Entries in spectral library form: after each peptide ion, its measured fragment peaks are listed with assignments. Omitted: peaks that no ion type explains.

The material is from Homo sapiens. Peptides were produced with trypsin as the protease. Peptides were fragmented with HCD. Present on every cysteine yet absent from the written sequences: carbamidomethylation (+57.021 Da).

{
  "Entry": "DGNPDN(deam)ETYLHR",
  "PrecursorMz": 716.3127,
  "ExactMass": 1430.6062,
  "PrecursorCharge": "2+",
  "m_z": [102.0558, 110.0723, 136.0760, 173.0556, 175.1193, 185.0924, 213.0874, 217.0817, 245.0771, 269.0908, 287.1007, 312.1813, 328.1153, 425.2640, 482.1545, 564.2585, 564.7597, 573.2640, 689.3693, 707.7961, 818.4061, 933.4484, 1048.4618, 1145.5074],
  "RelativeIntensity": [11.5, 13.3, 35.9, 13.0, 48.0, 9.8, 15.0, 18.9, 40.1, 9.7, 12.1, 28.4, 9.1, 12.1, 10.5, 32.7, 33.7, 100.0, 28.8, 14.2, 32.4, 64.3, 11.7, 15.4],
  "assignment": ["imm E", "imm H", "imm Y", "b2", "y1", "PD-CO internal", "PD internal", "N(deam)E-CO internal", "N(deam)E internal", "b3-H2O", "b3", "y2", "PDN(deam) internal", "y3", "b5-NH3", "y9-H2O(2+)", "y9-NH3(2+)", "y9(2+)", "y5", "precursor-NH3(2+)", "y6", "y7", "y8", "y9"]
}
Confidence in the match: 99%

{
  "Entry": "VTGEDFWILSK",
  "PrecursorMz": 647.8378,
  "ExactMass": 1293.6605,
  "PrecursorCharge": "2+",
  "m_z": [102.0551, 120.0806, 129.1020, 130.0860, 131.0812, 141.0655, 147.1123, 159.0759, 159.0912, 173.1280, 183.1127, 187.0708, 199.1799, 201.1228, 216.1336, 227.1747, 234.1441, 240.1335, 258.1434, 272.1734, 288.1178, 300.1719, 302.0966, 329.2178, 334.1525, 347.2276, 369.1747, 403.1454, 447.2386, 449.1794, 460.3121, 562.2621, 793.4590, 835.3574, 908.4864, 948.4408, 1037.5256, 1094.5492, 1195.5970],
  "RelativeIntensity": [9.1, 31.3, 52.8, 12.1, 4.7, 4.3, 24.2, 19.8, 13.2, 100.0, 11.9, 8.0, 27.0, 62.5, 6.2, 10.1, 37.2, 14.6, 4.8, 3.3, 8.0, 4.2, 7.2, 2.9, 8.0, 39.0, 4.4, 7.9, 7.0, 17.7, 26.4, 9.3, 19.3, 2.8, 26.2, 3.0, 10.4, 59.9, 24.1],
  "assignment": ["imm E", "imm F", "y1-H2O", "y1-NH3", "TG-CO internal", "TG-H2O internal", "y1", "TG internal", "imm W", "a2", "b2-H2O", "GE internal", "IL-CO internal", "b2", "y2-H2O", "IL internal", "y2", "b3-H2O", "b3", "WI-CO internal", "TGE internal", "WI internal", "GED internal", "y3-H2O", "FW internal", "y3", "b4-H2O", "TGED internal", "FWI internal", "DFW internal", "y4", "DFWI internal", "y6", "b7", "y7", "b8", "y8", "y9", "y10"]
}
Confidence in the match: 99%

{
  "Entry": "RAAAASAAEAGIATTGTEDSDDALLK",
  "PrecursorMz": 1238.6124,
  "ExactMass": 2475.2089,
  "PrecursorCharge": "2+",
  "m_z": [129.1021, 130.0861, 147.1128, 242.1860, 260.1966, 299.1831, 300.1557, 302.0981, 332.1089, 370.2198, 373.2807, 389.1295, 433.1201, 441.2553, 444.3171, 528.2875, 556.2952, 559.3442, 599.3237, 642.3649, 648.3364, 670.3629, 674.3670, 761.4028, 771.4049, 799.4056, 842.4440, 870.4399, 876.4293, 927.4637, 1012.5536, 1016.9452, 1022.5353, 1040.5454, 1052.4642, 1083.5826, 1111.5852, 1184.6372, 1212.6288, 1229.6005, 1264.5803, 1295.6548, 1313.6770, 1370.6992, 1600.7860, 1715.8145, 1917.8723],
  "RelativeIntensity": [31.2, 16.1, 46.9, 14.5, 80.2, 8.7, 7.9, 10.0, 12.1, 17.4, 42.3, 9.4, 8.2, 14.6, 54.1, 9.7, 8.9, 57.3, 19.5, 9.4, 11.7, 33.3, 12.6, 47.8, 11.3, 75.8, 12.0, 66.0, 8.6, 36.2, 40.2, 7.9, 18.8, 100.0, 13.7, 23.9, 100.0, 19.9, 63.8, 30.3, 20.3, 10.1, 44.6, 25.5, 17.4, 54.5, 31.8],
  "assignment": ["y1-H2O", "y1-NH3", "y1", "y2-H2O", "y2", "b3", "DAL internal", "DDA internal", "EDS internal", "b4", "y3", "SDDA internal", "DSDD internal", "b5", "y4", "b6", "b13(2+)", "y5", "b7", "a8", "b15-H2O(2+)", "b8", "y6", "y7", "a9", "b9", "a10", "b10", "y8", "b11", "a12", "b22(2+)", "b12-H2O", "b12", "b23(2+)", "a13", "b13", "a14", "b14", "precursor-H2O(2+)", "y12", "b15-H2O", "b15", "b16", "b18", "b19", "b21"]
}
Confidence in the match: 99%